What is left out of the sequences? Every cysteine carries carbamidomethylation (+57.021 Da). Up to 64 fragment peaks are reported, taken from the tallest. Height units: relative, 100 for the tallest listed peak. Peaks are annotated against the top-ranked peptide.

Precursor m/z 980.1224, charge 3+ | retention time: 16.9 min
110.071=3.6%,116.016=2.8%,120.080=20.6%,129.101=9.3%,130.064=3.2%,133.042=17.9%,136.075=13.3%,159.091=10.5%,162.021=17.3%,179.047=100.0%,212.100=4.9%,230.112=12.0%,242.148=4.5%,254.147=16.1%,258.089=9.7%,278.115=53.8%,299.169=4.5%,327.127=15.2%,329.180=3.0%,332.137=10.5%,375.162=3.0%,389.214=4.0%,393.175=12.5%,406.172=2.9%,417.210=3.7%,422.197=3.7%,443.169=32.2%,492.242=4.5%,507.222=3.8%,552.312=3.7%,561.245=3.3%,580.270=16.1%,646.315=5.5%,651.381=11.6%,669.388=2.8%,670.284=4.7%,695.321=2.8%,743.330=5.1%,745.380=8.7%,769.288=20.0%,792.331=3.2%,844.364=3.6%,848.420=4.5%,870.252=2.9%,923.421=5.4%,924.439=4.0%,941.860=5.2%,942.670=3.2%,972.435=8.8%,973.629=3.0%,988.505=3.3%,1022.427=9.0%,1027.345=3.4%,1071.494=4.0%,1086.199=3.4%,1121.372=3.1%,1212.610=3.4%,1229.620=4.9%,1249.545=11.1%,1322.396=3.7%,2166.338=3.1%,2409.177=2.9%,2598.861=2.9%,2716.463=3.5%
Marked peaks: 120.08 is immonium F; 133.04 is immonium C(cam); 136.08 is immonium Y; 159.09 is immonium W; 179.05 is y(1); 212.10 is internal-PN; 230.11 is internal-TQ; 242.15 is internal-LQ; 254.15 is b(3)-H2O; 258.09 is internal-PC; 278.12 is y(2); 299.17 is internal-LQG; 327.13 is internal-PND; 329.18 is internal-TQV; 375.16 is internal-YTQ-H2O; 393.18 is internal-YTQ; 406.17 is y(3); 417.21 is internal-PGVY; 443.17 is internal-PCGQ; 492.24 is internal-VYTQ; 507.22 is y(4); 552.31 is b(6)-H2O; 580.27 is internal-PNDPGV; 646.32 is internal-PGVYTQ; 651.38 is b(7)-H2O; 669.39 is b(7); 670.28 is y(5); 923.42 is y(8); 1229.62 is b(12)-H2O; 1249.55 is y(11)
Putative peptide: GTLQGLVSWGTFPCGQPNDPGVYTQVC
ID confidence: 90%
Molecular formula: C129H192N34O41S2
Precursor mass error: +1.0 ppm
Explained intensity: 70%
Bond coverage: 8 of 26
Protein: Kallikrein-7 (KLK7, P49862)
Protein positions: 213-239
Protein's organism: Homo sapiens
Residues whose order the peaks leave open: G1-V7, S8-Q16, P17-D19, P20-V22

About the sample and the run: The sample was taken from Homo sapiens. Peptides were fragmented with HCD.